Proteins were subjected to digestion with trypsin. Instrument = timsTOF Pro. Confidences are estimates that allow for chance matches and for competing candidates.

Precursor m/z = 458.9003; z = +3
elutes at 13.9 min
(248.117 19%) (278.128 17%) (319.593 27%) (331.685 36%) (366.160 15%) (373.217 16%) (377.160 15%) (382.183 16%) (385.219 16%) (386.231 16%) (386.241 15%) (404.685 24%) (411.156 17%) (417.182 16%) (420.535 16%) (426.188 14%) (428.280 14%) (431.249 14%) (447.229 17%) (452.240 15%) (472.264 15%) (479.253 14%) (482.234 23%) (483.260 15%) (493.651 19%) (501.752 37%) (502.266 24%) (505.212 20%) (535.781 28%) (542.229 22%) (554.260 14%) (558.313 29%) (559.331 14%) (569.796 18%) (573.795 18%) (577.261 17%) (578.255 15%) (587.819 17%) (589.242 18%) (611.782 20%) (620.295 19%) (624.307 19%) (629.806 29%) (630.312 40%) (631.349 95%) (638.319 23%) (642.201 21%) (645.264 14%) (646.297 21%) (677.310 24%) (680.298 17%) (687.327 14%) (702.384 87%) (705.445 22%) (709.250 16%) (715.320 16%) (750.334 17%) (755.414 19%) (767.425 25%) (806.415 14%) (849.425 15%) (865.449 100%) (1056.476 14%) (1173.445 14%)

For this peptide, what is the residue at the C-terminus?
R, that is, arginine.

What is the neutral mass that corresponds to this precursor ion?
Neutral mass: 1373.679 Da; formula: (m/z − 1.00728) × 3.

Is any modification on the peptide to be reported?
No, none to report.

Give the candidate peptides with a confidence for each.
VESGHYASQQIR
Estimated confidence: very high

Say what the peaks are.
y5+ (631.349); y6+ (702.384); y7+ (865.449); y8++ (501.752); y10++ (573.795); y11++ (638.319); y11-NH3++ (629.806); y11-NH3++ M+1 (630.312)